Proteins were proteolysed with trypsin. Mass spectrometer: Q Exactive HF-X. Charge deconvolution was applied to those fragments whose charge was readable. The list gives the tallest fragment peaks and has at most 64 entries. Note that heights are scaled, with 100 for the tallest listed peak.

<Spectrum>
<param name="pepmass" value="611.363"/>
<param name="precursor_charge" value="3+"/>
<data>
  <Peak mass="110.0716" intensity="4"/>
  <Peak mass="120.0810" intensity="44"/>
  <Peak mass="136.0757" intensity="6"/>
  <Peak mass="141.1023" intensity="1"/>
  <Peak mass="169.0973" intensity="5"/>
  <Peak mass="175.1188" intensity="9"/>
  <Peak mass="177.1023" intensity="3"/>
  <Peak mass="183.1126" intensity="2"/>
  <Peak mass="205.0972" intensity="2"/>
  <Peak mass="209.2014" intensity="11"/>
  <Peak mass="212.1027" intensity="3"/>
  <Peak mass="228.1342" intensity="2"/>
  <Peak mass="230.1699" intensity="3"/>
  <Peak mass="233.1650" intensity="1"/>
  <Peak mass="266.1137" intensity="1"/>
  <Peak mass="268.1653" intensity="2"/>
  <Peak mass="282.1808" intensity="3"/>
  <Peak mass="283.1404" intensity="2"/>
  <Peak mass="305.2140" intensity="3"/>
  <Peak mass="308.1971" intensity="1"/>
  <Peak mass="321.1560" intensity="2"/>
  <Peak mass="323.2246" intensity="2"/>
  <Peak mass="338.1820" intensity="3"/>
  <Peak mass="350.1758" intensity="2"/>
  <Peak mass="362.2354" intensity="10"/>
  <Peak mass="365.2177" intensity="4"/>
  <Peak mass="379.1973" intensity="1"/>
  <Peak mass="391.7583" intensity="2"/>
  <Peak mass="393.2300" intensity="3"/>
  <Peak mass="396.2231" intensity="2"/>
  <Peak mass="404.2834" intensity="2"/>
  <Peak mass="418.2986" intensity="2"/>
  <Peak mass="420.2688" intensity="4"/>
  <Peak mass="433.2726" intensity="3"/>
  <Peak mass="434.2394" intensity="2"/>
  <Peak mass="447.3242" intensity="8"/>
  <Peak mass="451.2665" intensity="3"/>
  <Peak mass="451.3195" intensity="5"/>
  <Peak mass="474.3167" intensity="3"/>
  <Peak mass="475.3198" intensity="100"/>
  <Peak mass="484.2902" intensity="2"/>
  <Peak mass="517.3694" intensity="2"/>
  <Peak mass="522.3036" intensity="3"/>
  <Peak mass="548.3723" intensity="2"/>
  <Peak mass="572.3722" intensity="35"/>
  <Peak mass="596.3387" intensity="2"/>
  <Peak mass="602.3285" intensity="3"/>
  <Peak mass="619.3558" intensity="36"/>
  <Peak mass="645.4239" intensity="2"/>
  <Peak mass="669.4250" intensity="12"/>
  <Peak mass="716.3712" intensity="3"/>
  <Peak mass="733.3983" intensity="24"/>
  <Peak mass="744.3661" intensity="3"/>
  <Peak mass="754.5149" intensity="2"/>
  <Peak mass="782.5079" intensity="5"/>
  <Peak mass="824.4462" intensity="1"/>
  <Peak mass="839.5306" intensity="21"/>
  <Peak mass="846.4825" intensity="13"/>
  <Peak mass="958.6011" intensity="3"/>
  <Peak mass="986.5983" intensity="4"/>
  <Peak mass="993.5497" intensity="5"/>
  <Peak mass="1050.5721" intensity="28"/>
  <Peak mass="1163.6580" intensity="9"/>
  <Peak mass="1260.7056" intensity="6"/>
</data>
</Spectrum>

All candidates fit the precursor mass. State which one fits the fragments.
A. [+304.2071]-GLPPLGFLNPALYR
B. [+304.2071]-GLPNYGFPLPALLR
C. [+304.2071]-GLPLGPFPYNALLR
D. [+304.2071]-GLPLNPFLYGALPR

A: [+304.2071]-GLPPLGFLNPALYR. The number of matched b and y ions is 18 for A, 5 for B, 9 for C and 5 for D.

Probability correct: 0.99
Fragment matches:
m/z 175.1188: y1
m/z 338.1820: y2
m/z 451.2665: y3
m/z 522.3036: y4
m/z 619.3558: y5
m/z 733.3983: y6
m/z 846.4825: y7
m/z 993.5497: y8
m/z 1050.5721: y9
m/z 1163.6580: y10
m/z 1260.7056: y11
m/z 362.2354: b1
m/z 475.3198: b2
m/z 572.3722: b3
m/z 669.4250: b4
m/z 782.5079: b5
m/z 839.5306: b6
m/z 986.5983: b7
m/z 321.1560: y2-NH3
m/z 434.2394: y3-NH3
m/z 602.3285: y5-NH3
m/z 716.3712: y6-NH3
m/z 447.3242: a2
m/z 754.5149: a5
m/z 958.6011: a7
m/z 141.1023: int(PA-CO)
m/z 169.0973: int(PA)
m/z 177.1023: int(GF-CO)
m/z 205.0972: int(GF)
m/z 212.1027: int(NP)
m/z 228.1342: int(LN)
m/z 268.1653: int(PLG)
m/z 282.1808: int(PAL)
m/z 283.1404: int(NPA)
m/z 308.1971: int(LPP)
m/z 365.2177: int(PPLG)
m/z 396.2231: int(LNPA)
m/z 120.0810: imm F
m/z 136.0757: imm Y
m/z 305.2140: intact tag